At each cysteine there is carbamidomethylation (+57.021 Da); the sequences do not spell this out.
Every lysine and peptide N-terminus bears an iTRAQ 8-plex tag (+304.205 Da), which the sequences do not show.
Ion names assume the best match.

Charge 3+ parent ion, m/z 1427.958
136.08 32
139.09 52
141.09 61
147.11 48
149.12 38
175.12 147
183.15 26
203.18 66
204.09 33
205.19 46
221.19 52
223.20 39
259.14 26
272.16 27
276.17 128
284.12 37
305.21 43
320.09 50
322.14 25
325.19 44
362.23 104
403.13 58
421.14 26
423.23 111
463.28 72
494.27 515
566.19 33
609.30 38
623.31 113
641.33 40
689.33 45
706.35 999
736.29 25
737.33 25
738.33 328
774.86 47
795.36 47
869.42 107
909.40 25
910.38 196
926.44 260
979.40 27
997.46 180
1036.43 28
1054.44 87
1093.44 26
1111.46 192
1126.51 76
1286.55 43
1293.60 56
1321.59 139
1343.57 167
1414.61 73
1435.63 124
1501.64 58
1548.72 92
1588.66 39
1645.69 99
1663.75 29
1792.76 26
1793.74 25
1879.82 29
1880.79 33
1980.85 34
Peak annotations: 136.08 -> immonium Y, 175.12 -> y1, 259.14 -> y2-NH3, 272.16 -> GIT internal, 276.17 -> y2, 284.12 -> PDA internal, 320.09 -> N(+0.98)GM(+15.99) internal, 322.14 -> TYG internal, 325.19 -> PLN internal, 362.23 -> b1, 421.14 -> N(+0.98)GM(+15.99)T internal, 423.23 -> y3, 463.28 -> b2, 494.27 -> y4, 609.30 -> y5, 623.31 -> b3, 689.33 -> y6-NH3, 706.35 -> y6, 738.33 -> b4, 795.36 -> b5, 869.42 -> y7, 909.40 -> y8-NH3, 910.38 -> b6, 926.44 -> y8, 979.40 -> b7-H2O, 997.46 -> y9, 1036.43 -> b8-H2O, 1054.44 -> b8, 1093.44 -> b9-H2O, 1111.46 -> b9, 1126.51 -> y10, 1286.55 -> y11, 1293.60 -> a11, 1321.59 -> b11, 1343.57 -> y12, 1414.61 -> y13, 1435.63 -> b12, 1501.64 -> y14, 1548.72 -> b13, 1588.66 -> y15, 1645.69 -> y16, 1663.75 -> b14, 1792.76 -> y17, 1879.82 -> y18, 1980.85 -> y19
Sequence: GTCN(+0.98)GDSGGPLNLN(+0.98)GM(+15.99)TYGITSFGSSAGCEAGYPDAFTR
Certainty: 90%
Close rivals: GTCN(+0.98)GDSGGPLNLNGM(+15.99)TYGITSFGSSAGCEAGYPDAFTR via the M+1 peak (prob. 5%)
Modifications: deamidation on N4, deamidation on N14 and oxidation on M16; Chemical formula: C172[13C]7H269N48[15N]O67S3; Calculated mass: 4280.8516 Da; Backbone bonds with an ion: 31 of 38; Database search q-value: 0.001; Taxon: Penaeus vannamei; Stretches of unproven order: S7-G8, P10-L11, G15-I20

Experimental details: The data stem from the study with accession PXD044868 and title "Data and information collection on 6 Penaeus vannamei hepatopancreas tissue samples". Species: Penaeus vannamei. Recorded for this sample: material: hepatopancreas; treatment: white spot syndrome virus infection; time: 12 h post infection. The peptides come from proteins digested with trypsin. The spectra were recorded on Q Exactive HF.